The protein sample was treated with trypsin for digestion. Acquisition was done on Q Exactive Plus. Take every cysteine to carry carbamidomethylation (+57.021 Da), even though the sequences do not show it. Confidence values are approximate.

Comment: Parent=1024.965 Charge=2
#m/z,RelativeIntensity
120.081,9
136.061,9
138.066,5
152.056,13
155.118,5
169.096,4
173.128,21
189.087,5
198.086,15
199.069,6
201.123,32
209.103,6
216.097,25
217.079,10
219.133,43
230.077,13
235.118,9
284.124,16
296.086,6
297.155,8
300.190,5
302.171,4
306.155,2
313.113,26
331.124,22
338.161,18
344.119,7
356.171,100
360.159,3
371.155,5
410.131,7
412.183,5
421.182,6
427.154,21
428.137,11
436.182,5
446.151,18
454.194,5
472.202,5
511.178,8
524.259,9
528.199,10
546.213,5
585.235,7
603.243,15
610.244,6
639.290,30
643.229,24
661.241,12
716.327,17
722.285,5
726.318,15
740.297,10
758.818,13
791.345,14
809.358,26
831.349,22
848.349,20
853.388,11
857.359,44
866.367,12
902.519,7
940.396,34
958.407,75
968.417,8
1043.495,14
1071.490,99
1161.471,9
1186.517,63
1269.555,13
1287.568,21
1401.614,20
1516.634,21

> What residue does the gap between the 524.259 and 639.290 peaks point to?
The interval measures 115.031 and matches aspartate (D), residue mass 115.027.

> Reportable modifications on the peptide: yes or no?
No, none.

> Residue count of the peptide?
19 amino acid residues.

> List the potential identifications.
FAHPADSTMIDTNDNTVTV, probability 99%

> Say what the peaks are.
356.171: b3
1071.490: b10
958.407: b9
1186.517: b11
857.359: b16-H2O++
219.133: y2
940.396: b9-H2O
201.123: y2-H2O
639.290: b6
313.113: DTN-H2O internal
809.358: b8-H2O
216.097: TN internal
331.124: DTN internal
1516.634: b14
1287.568: b12
1401.614: b13
446.151: DTND internal
338.161: b3-H2O
284.124: PAD internal
603.243: PADSTM internal
726.318: b7
198.086: TN-H2O internal
1043.495: a10
1269.555: b12-H2O
230.077: ND internal
758.818: b14++
866.367: b16++
217.079: DT internal
120.081: immonium F
524.259: b5
235.118: HP internal
344.119: NDN internal
199.069: DT-H2O internal
421.182: HPAD internal
209.103: AH internal
189.087: ST internal
371.155: PADS internal
472.202: PADST internal
300.190: y3-H2O
302.171: TVT internal
169.096: PA internal
360.159: MID internal
306.155: AHP internal

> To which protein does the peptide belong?
Muscleblind-like protein 1 (MBNL1, Q9NR56), residues 202 to 220.

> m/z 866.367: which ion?
m/z 866.367 is assigned as b16++, that is, the first 16 residues (FAHPADSTMIDTNDNT), charge 2+.

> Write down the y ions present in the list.
y2.

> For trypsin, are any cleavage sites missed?
It has none.